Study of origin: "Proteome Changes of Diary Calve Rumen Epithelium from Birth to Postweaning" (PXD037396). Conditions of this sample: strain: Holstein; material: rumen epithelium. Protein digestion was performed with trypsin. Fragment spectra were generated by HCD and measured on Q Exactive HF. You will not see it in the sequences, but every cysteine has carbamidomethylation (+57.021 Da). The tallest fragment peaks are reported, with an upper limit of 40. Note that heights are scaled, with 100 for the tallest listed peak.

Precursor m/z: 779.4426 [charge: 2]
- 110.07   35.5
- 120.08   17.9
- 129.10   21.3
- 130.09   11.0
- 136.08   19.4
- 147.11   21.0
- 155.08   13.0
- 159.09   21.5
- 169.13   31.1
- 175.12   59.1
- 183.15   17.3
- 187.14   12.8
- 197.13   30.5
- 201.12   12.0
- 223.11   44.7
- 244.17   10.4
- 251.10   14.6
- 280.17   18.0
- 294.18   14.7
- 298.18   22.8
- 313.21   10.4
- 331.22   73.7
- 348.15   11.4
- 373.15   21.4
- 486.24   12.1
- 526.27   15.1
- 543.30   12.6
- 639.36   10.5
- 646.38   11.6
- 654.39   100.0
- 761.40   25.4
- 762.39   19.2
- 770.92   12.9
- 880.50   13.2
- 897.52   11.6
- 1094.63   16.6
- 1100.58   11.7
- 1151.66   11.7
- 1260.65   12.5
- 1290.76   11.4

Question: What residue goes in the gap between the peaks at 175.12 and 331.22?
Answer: For a gap of 156.10, the match is arginine (R), with residue mass 156.10.

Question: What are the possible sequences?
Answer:
- SYPVTIQLLPDRR, near certain, 99%

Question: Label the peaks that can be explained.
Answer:
136.08 → Imm-Y
169.13 → int PV-CO
175.12 → y1
197.13 → int PV
201.12 → int VT
223.11 → a2
251.10 → b2
280.17 → int PVT-H2O
298.18 → int PVT
313.21 → y2-H2O
331.22 → y2
348.15 → b3
526.27 → y4-NH3
543.30 → y4
639.36 → y5-NH3
654.39 → y11 2+
770.92 → p-NH3 2+
880.50 → y7-NH3
897.52 → y7
1094.63 → b10-H2O
1290.76 → y11-NH3

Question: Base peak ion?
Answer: mz=654.39; ion=y11 2+; description=the last 11 residues (PVTIQLLPDRR), charge 2+